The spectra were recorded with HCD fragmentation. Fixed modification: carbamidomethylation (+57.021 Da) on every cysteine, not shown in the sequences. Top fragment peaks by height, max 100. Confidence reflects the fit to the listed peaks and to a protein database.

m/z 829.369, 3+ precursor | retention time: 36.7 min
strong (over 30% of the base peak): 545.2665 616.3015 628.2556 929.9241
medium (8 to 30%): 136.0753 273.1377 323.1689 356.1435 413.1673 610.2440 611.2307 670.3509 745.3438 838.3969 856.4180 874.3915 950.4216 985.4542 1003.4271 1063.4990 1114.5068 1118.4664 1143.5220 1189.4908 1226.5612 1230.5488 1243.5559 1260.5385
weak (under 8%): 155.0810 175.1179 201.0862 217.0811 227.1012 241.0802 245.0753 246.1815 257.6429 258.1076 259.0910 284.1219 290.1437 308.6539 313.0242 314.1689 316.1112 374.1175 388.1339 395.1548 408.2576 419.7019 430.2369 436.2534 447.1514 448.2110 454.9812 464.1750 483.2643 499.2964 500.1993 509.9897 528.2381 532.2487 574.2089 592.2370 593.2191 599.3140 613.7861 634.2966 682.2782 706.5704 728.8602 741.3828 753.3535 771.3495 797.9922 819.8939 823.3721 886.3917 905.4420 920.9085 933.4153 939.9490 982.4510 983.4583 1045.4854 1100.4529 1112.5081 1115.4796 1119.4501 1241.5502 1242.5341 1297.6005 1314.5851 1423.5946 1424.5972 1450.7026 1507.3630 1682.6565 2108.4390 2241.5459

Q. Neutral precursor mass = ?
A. Subtract 1.00728 from the m/z and multiply the result by 3: 2485.085 Da.

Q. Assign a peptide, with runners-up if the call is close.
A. GPEESQPPQLYAADEEEAPGTRD (confidence 0.99)

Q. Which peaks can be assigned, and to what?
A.
136.08 Y immonium
155.08 b2
201.09 EA internal
217.08 ES internal
227.10 PE internal
241.08 EE-18 internal
245.08 DE internal
258.11 AAD internal
259.09 EE internal
273.14 y5^2
284.12 b3
290.14 y2
308.65 y6^2
316.11 ADE internal
323.17 QPP internal
356.14 PEE internal
374.12 DEE internal
388.13 EEE internal
395.15 b4-18
413.17 b4
436.25 PPQL internal
448.21 y4
500.20 b5
528.24 y5-17
545.27 y5
599.31 PPQLY internal
610.24 b6-18
611.23 b6-17
616.30 y6
628.26 b6
670.35 PPQLYA internal
745.34 y7
823.37 parent-18^3
874.39 y8
920.91 y17-18^2
929.92 y17^2
950.42 b9
985.45 y18-17^2
1003.43 y9
1045.49 b10-18
1063.50 b10
1100.45 y10-18
1118.47 y10
1189.49 y11
1226.56 b11
1242.53 y12-18
1243.56 parent^2
1260.54 y12
1297.60 b12
1423.59 y13